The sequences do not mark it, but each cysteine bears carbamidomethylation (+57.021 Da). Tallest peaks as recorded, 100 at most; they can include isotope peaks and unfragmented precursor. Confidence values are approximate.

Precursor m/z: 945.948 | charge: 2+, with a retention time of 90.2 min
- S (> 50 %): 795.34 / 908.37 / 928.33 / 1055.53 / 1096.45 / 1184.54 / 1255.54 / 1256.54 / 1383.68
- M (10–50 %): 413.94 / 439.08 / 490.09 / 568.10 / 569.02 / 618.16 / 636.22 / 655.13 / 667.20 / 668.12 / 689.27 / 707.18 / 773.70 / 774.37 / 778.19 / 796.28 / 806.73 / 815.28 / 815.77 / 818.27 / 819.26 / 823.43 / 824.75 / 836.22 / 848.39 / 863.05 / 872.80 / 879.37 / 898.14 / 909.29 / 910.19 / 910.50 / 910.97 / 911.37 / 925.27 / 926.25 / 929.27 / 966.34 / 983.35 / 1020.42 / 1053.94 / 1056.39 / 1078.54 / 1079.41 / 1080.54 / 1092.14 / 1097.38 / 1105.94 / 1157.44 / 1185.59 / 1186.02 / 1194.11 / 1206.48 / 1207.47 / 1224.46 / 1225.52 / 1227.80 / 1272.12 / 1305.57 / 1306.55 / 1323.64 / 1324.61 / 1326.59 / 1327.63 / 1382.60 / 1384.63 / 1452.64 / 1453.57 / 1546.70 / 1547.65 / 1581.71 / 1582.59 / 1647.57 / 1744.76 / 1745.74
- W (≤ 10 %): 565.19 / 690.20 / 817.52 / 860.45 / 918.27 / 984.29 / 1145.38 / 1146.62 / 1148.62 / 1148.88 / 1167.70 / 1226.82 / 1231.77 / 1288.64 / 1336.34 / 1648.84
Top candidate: GWTYGAAEFLQVEEYK
Certainty: 0.99
Modified residues: none; Calculated mass: 1889.8836 Da; Share of listed intensity explained: 64%; From protein: Glutathione-dependent disulfide-bond oxidoreductase (yghU, A0A7M3DIY6); Residues: 223-238; Precursor neutral mass: 1889.881 Da; Order not fixed by the main ion series: G1-T3
Marked peaks:
m/z 439.08: y3
m/z 490.09: b4-H2O
m/z 565.19: b5
m/z 568.10: y4
m/z 569.02: y4 isotope
m/z 618.16: b6-H2O
m/z 636.22: b6
m/z 667.20: y5
m/z 668.12: y5 isotope
m/z 689.27: b7-H2O
m/z 707.18: b7
m/z 795.34: y6
m/z 796.28: y6 isotope
m/z 818.27: b8-H2O
m/z 819.26: b8-H2O isotope
m/z 836.22: b8
m/z 908.37: y7
m/z 909.29: y7 isotope
m/z 983.35: b9
m/z 984.29: b9 isotope
m/z 1055.53: y8
m/z 1056.39: y8 isotope
m/z 1078.54: b10-H2O
m/z 1079.41: b10-H2O isotope
m/z 1096.45: b10
m/z 1097.38: b10 isotope
m/z 1184.54: y9
m/z 1185.59: y9 isotope
m/z 1206.48: b11-H2O
m/z 1207.47: b11-NH3
m/z 1224.46: b11
m/z 1225.52: b11 isotope
m/z 1255.54: y10
m/z 1256.54: y10 isotope
m/z 1305.57: b12-H2O
m/z 1306.55: b12-NH3
m/z 1323.64: b12
m/z 1324.61: b12 isotope
m/z 1326.59: y11
m/z 1327.63: y11 isotope
m/z 1383.68: y12
m/z 1384.63: y12 isotope
m/z 1452.64: b13
m/z 1546.70: y13
m/z 1581.71: b14
m/z 1582.59: b14 isotope
m/z 1744.76: b15
m/z 1745.74: b15 isotope

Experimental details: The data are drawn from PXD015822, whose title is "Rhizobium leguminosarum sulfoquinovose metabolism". The specimen is from Rhizobium cf. leguminosarum. Sample conditions: material: whole cell lysate; treatment: sulfoquinovose. Cleaved with trypsin. The instrument was LTQ Orbitrap Elite, and the fragmentation method was CID. The fragment scans are low resolution (about ±0.5 m/z).